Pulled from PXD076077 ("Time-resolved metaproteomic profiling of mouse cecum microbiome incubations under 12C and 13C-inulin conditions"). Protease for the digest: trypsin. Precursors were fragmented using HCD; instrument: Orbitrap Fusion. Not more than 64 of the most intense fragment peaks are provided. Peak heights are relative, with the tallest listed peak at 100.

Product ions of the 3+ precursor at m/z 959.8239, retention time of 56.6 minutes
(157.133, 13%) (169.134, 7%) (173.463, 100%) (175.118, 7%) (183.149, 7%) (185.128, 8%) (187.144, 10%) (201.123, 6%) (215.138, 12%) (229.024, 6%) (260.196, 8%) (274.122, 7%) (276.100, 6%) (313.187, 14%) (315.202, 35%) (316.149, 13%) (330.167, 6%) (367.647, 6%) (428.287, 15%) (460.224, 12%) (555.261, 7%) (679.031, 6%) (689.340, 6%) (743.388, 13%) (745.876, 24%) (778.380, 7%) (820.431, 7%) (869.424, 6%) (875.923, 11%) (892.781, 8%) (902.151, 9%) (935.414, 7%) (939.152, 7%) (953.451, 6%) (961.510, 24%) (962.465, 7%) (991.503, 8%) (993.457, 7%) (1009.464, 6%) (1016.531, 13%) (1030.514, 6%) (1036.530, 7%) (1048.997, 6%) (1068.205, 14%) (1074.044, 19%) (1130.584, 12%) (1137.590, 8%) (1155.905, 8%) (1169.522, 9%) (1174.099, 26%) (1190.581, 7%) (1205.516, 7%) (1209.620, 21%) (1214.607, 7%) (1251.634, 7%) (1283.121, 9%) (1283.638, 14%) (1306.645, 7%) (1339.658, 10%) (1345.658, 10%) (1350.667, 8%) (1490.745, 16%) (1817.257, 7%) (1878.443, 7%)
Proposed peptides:
1. ALQM(+15.99)ASIDSQRPQQAVFNYGIDLPAK (confidence 90%)
Modified residues: oxidation on M4
Theoretical neutral mass: 2876.4491 Da
Precursor mass error: +0.3 ppm
Bond coverage: 10 of 25
Stretches of unproven order: A1-L2, S9-V16, F17-D22, P24-K26
Labelled peaks:
y3 315.202
y4 428.287
y10 1137.590
y18++ 1016.531
y19++ 1074.044
y20++ 1130.584
y21++ 1174.099
y22++ 1209.620
b2 185.128
b3 313.187
b4 460.224
y2-NH3 201.123
a2 157.133
int SID 316.149